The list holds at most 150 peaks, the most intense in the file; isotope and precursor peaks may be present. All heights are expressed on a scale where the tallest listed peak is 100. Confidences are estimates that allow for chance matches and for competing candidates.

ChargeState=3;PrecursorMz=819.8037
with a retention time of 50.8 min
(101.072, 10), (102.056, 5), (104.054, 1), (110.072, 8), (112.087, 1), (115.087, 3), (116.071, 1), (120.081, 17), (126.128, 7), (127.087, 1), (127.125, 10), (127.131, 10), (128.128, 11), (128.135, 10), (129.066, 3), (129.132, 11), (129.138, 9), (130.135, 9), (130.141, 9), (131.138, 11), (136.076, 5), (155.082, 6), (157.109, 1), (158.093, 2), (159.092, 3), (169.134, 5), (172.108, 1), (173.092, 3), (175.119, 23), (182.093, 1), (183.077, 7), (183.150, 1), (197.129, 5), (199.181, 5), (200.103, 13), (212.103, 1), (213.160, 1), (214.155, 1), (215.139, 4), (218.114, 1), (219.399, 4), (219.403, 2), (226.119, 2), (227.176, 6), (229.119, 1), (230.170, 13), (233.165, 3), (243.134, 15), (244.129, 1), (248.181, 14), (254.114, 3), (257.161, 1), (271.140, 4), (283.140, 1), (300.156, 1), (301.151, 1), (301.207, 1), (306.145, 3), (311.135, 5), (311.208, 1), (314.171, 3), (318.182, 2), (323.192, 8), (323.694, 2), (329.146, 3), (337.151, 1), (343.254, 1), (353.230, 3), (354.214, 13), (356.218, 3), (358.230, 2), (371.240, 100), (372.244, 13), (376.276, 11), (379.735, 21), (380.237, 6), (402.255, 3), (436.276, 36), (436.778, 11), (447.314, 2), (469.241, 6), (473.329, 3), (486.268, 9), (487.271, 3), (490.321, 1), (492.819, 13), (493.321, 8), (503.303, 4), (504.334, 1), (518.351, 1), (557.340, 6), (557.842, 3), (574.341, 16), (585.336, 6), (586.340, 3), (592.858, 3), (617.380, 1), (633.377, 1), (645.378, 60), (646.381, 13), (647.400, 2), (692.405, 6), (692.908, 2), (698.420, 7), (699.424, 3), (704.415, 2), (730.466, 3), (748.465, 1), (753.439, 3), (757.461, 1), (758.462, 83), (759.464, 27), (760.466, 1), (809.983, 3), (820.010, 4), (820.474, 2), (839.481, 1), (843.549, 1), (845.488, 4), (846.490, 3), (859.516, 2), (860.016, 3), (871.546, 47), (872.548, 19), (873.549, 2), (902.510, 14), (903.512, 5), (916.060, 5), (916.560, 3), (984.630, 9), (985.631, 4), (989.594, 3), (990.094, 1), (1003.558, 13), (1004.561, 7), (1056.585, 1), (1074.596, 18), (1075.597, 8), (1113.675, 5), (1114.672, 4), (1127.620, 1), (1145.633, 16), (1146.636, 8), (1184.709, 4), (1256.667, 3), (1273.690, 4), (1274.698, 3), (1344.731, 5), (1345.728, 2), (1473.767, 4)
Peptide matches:
* [+229.1629]-ATTAALLLEAQAATGFLVDPVR [near certain, 99%]
Theoretical neutral mass: 2456.3842 Da
Mass error: +2.1 ppm
Bond coverage: 20 of 21
Species: Homo sapiens
Measured neutral mass: 2456.389 Da
Residues whose order the peaks leave open: P20-V21
Matched peaks:
101.07 → Imm-Q
102.06 → Imm-E
112.09 → Imm-R-17
120.08 → Imm-F
126.13 → reporter ion
127.13 → reporter ion
127.13 → reporter ion
128.13 → reporter ion
128.14 → reporter ion
129.13 → reporter ion
129.14 → reporter ion
130.14 → reporter ion
130.14 → reporter ion
131.14 → reporter ion
155.08 → internal TA-18
157.11 → y1-18
158.09 → y1-17
169.13 → internal PV-28
172.11 → internal AQ-28
173.09 → internal TA
175.12 → y1
197.13 → internal PV
199.18 → internal LL-28
200.10 → internal AQ
213.16 → internal LV
215.14 → internal LE-28
226.12 → internal TAA-18
227.18 → internal LL
230.17 → tag ion
243.13 → internal LE
244.13 → internal TAA
257.16 → y2-17
271.14 → internal AQA
301.15 → internal AATG
301.21 → b1
306.15 → internal TGF
311.14 → internal EAQ-18
314.17 → internal LEA
318.18 → internal GFL
329.15 → internal EAQ
353.23 → y3-18
354.21 → y3-17
356.22 → internal LLE
371.24 → y3
372.24 → y3 iso1
402.26 → b2
469.24 → y4-17
486.27 → y4
487.27 → y4 iso1
503.30 → b3
574.34 → b4
585.34 → y5
586.34 → y5 iso1
617.38 → a5
645.38 → b5
646.38 → b5 iso1
698.42 → y6
699.42 → y6 iso1
730.47 → a6
758.46 → b6
759.46 → b6 iso1
760.47 → b6 iso2
843.55 → a7
845.49 → y7
846.49 → y7 iso1
871.55 → b7
872.55 → b7 iso1
873.55 → b7 iso2
902.51 → y8
903.51 → y8 iso1
984.63 → b8
985.63 → b8 iso1
1003.56 → y9
1004.56 → y9 iso1
1056.59 → y10-18
1074.60 → y10
1075.60 → y10 iso1
1113.68 → b9
1114.67 → b9 iso1
1127.62 → y11-18
1145.63 → y11
1146.64 → y11 iso1
1184.71 → b10
1256.67 → y12-17
1273.69 → y12
1274.70 → y12 iso1
1344.73 → y13
1345.73 → y13 iso1
1473.77 → y14

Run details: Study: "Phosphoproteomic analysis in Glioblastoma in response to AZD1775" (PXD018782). This one is from Homo sapiens. The study characterises how the WEE1 inhibitor AZD1775 changes tyrosine and motif-specific serine/threonine phosphorylation in glioblastoma patient-derived xenograft lines. Tumour tissue samples were TMT-labelled and multiplexed, then phosphopeptides were enriched and measured by LC-MS/MS, so each run holds several treatment conditions. The peptides come from proteins digested with trypsin. How were the ions fragmented? By HCD.